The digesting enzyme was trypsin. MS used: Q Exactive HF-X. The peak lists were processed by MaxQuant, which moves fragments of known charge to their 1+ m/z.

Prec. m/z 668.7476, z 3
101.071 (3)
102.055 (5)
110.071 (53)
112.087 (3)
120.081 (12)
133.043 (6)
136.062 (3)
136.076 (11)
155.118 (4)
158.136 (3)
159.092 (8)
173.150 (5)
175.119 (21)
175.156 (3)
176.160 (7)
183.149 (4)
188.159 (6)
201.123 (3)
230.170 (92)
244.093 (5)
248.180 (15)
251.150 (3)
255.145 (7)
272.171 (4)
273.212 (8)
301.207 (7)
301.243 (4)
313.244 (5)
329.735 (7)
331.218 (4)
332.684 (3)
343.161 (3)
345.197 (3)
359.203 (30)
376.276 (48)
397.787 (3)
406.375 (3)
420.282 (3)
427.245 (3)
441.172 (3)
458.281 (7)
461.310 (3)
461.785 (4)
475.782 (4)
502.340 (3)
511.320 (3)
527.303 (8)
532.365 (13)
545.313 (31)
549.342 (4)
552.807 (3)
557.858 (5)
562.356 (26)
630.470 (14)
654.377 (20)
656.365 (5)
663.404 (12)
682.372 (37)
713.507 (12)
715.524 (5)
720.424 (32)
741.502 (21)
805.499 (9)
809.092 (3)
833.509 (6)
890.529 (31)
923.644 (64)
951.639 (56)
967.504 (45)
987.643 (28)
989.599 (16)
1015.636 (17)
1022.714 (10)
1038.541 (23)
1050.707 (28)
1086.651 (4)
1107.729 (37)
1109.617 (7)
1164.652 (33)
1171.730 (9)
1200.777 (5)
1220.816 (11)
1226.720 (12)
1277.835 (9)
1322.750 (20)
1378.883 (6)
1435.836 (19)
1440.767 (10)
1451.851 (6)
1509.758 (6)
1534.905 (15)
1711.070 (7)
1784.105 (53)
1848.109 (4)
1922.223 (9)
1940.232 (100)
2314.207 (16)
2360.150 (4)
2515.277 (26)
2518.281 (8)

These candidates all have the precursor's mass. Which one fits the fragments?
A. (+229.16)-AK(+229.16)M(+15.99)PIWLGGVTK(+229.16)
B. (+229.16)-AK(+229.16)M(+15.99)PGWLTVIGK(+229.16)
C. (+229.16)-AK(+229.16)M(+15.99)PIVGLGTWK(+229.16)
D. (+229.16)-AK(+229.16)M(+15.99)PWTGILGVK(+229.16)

The answer is C. b and y ions matched to peaks: 6 for A, 4 for B, 13 for C and 5 for D.

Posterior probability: 0.99
Peak labels: 230.170 tag ion; 951.639 b5-CH4SO; 376.276 y1; 1107.729 b7-CH4SO; 720.424 y4; 890.529 y6; 1050.707 b6-CH4SO; 987.643 a5; 562.356 y2; 741.502 b3-CH4SO; 1015.636 b5; 989.599 y7; 630.470 a2; 663.404 y3; 1220.816 b8-CH4SO; 805.499 b3; 1277.835 b9-CH4SO; 1171.730 b7; 159.092 imm(W); 273.212 a1; 301.207 b1; 329.735 b2(2+); 1378.883 b10-CH4SO; 833.509 y5; 557.858 b6(2+); 549.342 b6-NH3(2+)